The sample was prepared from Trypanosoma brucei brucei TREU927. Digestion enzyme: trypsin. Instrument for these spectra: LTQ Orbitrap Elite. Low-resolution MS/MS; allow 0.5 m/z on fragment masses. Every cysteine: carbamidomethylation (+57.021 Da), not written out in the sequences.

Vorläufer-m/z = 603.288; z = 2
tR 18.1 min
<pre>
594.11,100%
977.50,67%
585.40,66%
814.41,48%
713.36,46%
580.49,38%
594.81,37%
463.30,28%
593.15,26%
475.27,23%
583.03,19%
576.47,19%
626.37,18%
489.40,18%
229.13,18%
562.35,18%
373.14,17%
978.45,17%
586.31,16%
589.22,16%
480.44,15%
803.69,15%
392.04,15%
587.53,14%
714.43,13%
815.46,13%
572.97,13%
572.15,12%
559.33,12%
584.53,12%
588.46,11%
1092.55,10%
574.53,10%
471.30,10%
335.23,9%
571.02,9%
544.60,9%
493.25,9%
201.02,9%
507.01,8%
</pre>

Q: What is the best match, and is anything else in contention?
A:
1. IDYTSYGASTK - high, 99%

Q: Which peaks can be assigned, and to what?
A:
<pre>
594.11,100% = precursor-H2O^2+
977.50,67% = y9
585.40,66% = ?
814.41,48% = y8
713.36,46% = y7
580.49,38% = b5
594.81,37% = ?
463.30,28% = y5
593.15,26% = ?
475.27,23% = b4-H2O
583.03,19% = ?
576.47,19% = ?
626.37,18% = y6
489.40,18% = y9^2+
229.13,18% = b2
562.35,18% = b5-H2O
373.14,17% = ?
978.45,17% = y9 isotope
586.31,16% = ?
589.22,16% = ?
480.44,15% = y9-H2O^2+
803.69,15% = ?
392.04,15% = ?
587.53,14% = ?
714.43,13% = y7 isotope
815.46,13% = y8 isotope
572.97,13% = ?
572.15,12% = ?
559.33,12% = ?
584.53,12% = ?
588.46,11% = ?
1092.55,10% = y10
574.53,10% = ?
471.30,10% = ?
335.23,9% = y3
571.02,9% = ?
544.60,9% = ?
493.25,9% = b4
201.02,9% = a2
507.01,8% = ?
</pre>

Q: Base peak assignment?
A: The signal at m/z 594.11 is annotated precursor-H2O^2+: the whole peptide after loss of water.

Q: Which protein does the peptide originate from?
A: Uncharacterized protein (Tb11.01.3490, Q383B8), residues 196 to 206.

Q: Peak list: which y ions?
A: y3, y5, y6, y7, y8, y9 and y10.

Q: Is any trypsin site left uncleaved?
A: The peptide contains none.